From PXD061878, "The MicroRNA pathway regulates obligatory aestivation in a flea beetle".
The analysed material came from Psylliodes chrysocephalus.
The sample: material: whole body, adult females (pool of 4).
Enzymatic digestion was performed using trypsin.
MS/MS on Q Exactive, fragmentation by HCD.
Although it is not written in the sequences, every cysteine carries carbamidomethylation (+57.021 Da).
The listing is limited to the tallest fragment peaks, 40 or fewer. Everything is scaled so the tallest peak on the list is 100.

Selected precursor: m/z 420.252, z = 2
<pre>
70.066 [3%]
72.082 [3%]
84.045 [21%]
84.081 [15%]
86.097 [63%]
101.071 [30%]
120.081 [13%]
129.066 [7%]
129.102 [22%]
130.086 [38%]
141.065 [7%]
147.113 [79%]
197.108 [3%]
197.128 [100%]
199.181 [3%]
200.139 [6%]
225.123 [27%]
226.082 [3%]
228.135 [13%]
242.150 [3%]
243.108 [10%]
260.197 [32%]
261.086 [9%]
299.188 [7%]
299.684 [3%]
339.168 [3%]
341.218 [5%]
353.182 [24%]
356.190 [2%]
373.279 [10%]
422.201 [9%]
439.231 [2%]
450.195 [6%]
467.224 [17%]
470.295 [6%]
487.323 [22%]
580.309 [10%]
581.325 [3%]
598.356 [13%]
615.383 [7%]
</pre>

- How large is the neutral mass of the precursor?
  M = (m/z − 1.00728) × 2 = 838.489 Da.

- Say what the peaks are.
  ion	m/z
y1	147.113
y2	260.197
y3	373.279
y4	487.323
y5	615.383
b2	225.123
b3	353.182
b4	467.224
b5	580.309
y1-H2O	129.102
y1-NH3	130.086
y4-NH3	470.295
y5-NH3	598.356
y5-NH3++	299.684
b4-NH3	450.195
a1	84.045
a2	197.128
a4	439.231
internal-NL-CO	200.139
internal-NL	228.135
internal-LQ	242.150
internal-QN	243.108
internal-NLI	341.218
internal-LQN	356.190
imm K-NH3	84.081
imm L/I	86.097
imm Q	101.071

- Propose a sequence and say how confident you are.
  (-17.03)-QLQNLIK
Confidence: 0.99

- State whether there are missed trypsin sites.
  Zero.

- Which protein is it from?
  Laminin subunit beta-1 (PSYICH_LOCUS4601, A0A9P0CS25), residues 1751 to 1757; the same sequence is also encoded elsewhere (other genes: 1).

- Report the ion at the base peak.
  Peak m/z 197.128 -> a2: the first 2 residues (QL), charge 1+, minus CO.

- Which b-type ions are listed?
  b2, b3, b4 and b5.